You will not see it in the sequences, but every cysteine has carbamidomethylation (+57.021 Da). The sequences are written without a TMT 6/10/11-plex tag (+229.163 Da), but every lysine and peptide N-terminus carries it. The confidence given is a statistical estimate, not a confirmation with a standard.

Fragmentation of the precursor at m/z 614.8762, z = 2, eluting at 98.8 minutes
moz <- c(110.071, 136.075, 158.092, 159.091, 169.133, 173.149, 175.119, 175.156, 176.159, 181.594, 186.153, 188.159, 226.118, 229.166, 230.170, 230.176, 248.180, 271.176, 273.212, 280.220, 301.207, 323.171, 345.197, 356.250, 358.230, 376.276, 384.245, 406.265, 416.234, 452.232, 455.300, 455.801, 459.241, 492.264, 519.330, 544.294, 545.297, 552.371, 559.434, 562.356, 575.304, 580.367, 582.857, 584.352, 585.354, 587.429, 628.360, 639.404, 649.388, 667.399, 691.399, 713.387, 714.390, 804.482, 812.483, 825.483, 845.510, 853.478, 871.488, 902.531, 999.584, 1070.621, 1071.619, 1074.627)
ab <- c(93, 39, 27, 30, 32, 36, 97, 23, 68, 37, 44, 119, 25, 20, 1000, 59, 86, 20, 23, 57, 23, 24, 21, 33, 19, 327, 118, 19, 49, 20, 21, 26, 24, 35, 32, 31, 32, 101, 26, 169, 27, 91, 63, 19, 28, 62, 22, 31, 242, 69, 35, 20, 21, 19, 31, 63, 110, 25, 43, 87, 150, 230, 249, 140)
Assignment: PGPVSWK
Chance of being right: 0.95
Molecular formula: C53[13C]8H95N11[15N]2O13 | Calculated mass: 1227.7381 Da | Share of listed intensity explained: 50% | Bond coverage: 5 of 6 | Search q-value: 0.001
Identified fragments: 230.170 (cleaved tag), 376.276 (y(1)), 649.388 (y(3)), 562.356 (y(2)), 384.245 (b(2)), 845.510 (y(5)), 552.371 (a(4)), 580.367 (b(4)), 902.531 (y(6)), 667.399 (b(5)), 825.483 (a(6)), 356.250 (a(2)), 639.404 (a(5)), 159.091 (Imm-W), 853.478 (b(6))

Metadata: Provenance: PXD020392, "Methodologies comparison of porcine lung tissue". The origin of the sample is Sus scrofa domesticus. Sample conditions: material: lung tissue; tmt mix: control and hydrogen sulfide inhalation lung samples; fraction: fraction 4. Proteins were proteolysed with trypsin. The mass spectrometer used was Orbitrap Fusion Lumos, with HCD as the fragmentation method.